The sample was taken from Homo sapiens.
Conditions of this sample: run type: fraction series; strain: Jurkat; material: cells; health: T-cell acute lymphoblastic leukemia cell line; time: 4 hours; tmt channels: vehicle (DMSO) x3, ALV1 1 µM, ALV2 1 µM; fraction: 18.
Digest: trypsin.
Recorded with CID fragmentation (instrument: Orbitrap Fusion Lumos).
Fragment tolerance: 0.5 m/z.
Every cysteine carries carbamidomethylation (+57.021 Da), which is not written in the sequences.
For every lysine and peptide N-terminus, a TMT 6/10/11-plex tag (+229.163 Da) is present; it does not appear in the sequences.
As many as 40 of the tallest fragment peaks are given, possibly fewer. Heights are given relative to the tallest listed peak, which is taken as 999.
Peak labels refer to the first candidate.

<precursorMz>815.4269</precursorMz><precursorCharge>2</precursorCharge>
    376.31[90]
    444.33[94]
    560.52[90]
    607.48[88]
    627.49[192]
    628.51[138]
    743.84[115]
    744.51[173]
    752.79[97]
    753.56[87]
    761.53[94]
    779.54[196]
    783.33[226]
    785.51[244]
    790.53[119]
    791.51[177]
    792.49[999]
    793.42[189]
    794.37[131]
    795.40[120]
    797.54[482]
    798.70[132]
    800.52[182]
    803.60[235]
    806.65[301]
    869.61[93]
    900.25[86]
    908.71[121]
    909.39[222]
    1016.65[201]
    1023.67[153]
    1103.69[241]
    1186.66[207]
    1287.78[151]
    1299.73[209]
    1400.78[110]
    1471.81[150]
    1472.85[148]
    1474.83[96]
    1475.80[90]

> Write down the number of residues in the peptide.
12 residues.

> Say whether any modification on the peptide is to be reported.
Yes (formylation on S4).

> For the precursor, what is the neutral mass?
Applying (m/z − 1.00728) × 2 yields 1628.839 Da.

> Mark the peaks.
  806.65 precursor-H2O^2
  1103.69 b(7)
  1299.73 y(11)
  1186.66 y(10)
  1016.65 b(6)
  744.51 y(7)-NH3
  1023.67 y(9)
  1287.78 b(9)
  908.71 y(8)
  444.33 b(2)
  761.53 y(7)
  869.61 b(5)
  607.48 b(3)

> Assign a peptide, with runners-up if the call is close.
- TLYS(fo)FFSPSPAR, 0.90

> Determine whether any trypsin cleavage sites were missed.
The peptide contains none.

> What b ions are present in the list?
b2, b3, b5, b6, b7 and b9.

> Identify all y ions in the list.
y7, y8, y9, y10 and y11.

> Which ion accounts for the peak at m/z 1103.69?
That peak, m/z 1103.69, is b(7): the first 7 residues (TLYSFFS), charge 1+.